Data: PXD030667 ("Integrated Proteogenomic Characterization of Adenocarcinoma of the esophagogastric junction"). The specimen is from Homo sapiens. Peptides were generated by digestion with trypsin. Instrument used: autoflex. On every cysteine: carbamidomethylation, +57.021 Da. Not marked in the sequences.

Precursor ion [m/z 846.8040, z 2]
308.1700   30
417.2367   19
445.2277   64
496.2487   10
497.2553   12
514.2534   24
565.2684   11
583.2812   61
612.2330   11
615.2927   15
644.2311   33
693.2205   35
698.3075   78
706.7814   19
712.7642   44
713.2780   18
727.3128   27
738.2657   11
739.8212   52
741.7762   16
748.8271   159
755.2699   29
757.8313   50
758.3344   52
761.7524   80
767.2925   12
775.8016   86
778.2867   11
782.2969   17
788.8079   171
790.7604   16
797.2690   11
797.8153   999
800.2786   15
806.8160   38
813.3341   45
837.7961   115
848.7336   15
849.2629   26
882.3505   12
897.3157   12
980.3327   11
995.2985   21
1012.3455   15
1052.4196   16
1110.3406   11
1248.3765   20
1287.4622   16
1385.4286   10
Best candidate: IGHHS[Phospho]TS[Phospho]DDSSAYR (0.95); IGHHST[Phospho]S[Phospho]DDSSAYR (0.05)
Modifications: phosphorylation on S5 and phosphorylation on S7
Elemental formula: C62H95N21O31P2
Matched intensity: 68%
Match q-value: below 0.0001
From protein: 2-oxoisovalerate dehydrogenase subunit alpha, mitochondrial (BCKDHA, P12694)
Protein positions: 333-346
Organism: Homo sapiens
Order not fixed by the main ion series: I1-G2, S11-R14
Ions assigned, assuming the first:
308.1700   30 (b(3))
417.2367   19 (a(4))
445.2277   64 (b(4))
496.2487   10 (y(4))
497.2553   12 (?)
514.2534   24 (b(5)-H3PO4)
565.2684   11 (y(5)-H2O)
583.2812   61 (y(5))
612.2330   11 (b(5))
615.2927   15 (b(6)-H3PO4)
644.2311   33 (y(11)-H3PO4^2+)
693.2205   35 (y(11)^2+)
698.3075   78 (y(6))
706.7814   19 (?)
712.7642   44 (y(12)-H3PO4^2+)
713.2780   18 (b(6))
727.3128   27 (?)
738.2657   11 (?)
739.8212   52 (?)
741.7762   16 (?)
748.8271   159 (?)
755.2699   29 (?)
757.8313   50 (?)
758.3344   52 (?)
761.7524   80 (y(12)^2+)
767.2925   12 (?)
775.8016   86 (?)
778.2867   11 (?)
782.2969   17 (b(7)-H3PO4)
788.8079   171 (?)
790.7604   16 (?)
797.2690   11 (?)
797.8153   999 (precursor-H3PO4^2+)
800.2786   15 (?)
806.8160   38 (?)
813.3341   45 (y(7))
837.7961   115 (precursor-H2O^2+)
848.7336   15 (?)
849.2629   26 (?)
882.3505   12 (y(8)-H3PO4)
897.3157   12 (b(8)-H3PO4)
980.3327   11 (y(8))
995.2985   21 (b(8))
1012.3455   15 (b(9)-H3PO4)
1052.4196   16 (?)
1110.3406   11 (?)
1248.3765   20 (y(10))
1287.4622   16 (y(11)-H3PO4)
1385.4286   10 (y(11))